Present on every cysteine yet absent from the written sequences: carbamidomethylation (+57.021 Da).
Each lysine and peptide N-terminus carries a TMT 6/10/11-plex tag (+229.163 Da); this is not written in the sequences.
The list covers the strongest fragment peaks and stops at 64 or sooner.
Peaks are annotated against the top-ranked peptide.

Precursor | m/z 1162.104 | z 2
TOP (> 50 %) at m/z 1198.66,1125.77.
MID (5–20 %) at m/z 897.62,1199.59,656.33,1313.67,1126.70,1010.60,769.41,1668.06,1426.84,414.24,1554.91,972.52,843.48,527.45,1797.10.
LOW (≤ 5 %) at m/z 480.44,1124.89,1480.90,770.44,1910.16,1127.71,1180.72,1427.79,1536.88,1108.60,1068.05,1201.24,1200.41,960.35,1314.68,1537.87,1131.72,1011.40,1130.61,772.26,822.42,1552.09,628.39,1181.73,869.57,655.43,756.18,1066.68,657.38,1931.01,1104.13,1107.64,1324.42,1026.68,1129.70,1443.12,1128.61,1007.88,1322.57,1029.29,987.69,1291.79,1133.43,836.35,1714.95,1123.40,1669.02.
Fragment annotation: 414.24 is b2, 480.44 is y4, 527.45 is b3, 656.33 is b4, 657.38 is b4 iso1, 769.41 is b5, 770.44 is b5 iso1, 772.26 is y6, 843.48 is y7, 897.62 is b6, 972.52 is y8, 1010.60 is b7, 1108.60 is b8-NH3, 1125.77 is b8, 1126.70 is b8 iso1, 1180.72 is y10-H2O, 1198.66 is y10, 1199.59 is y10 iso1, 1313.67 is y11, 1314.68 is y11 iso1, 1426.84 is y12, 1427.79 is y12 iso1, 1480.90 is b11, 1536.88 is y13-H2O, 1554.91 is y13, 1668.06 is y14, 1669.02 is y14 iso1, 1714.95 is b13, 1797.10 is y15, 1910.16 is y16
Candidates: {"ALLELQLDPEEAYQ(+0.98)SFAR": "98%"}
Theoretical neutral mass: 2322.1946 Da; Intensity explained: 86%

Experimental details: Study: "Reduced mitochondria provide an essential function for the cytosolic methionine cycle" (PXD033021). Source species: Paratrimastix pyriformis. The sample: material: cells; tmt channels: differential centrifugation subcellular fractions (LOPIT). Digested with trypsin. Instrument and fragmentation method: Orbitrap Fusion, CID. The fragment scans are low resolution (about ±0.5 m/z).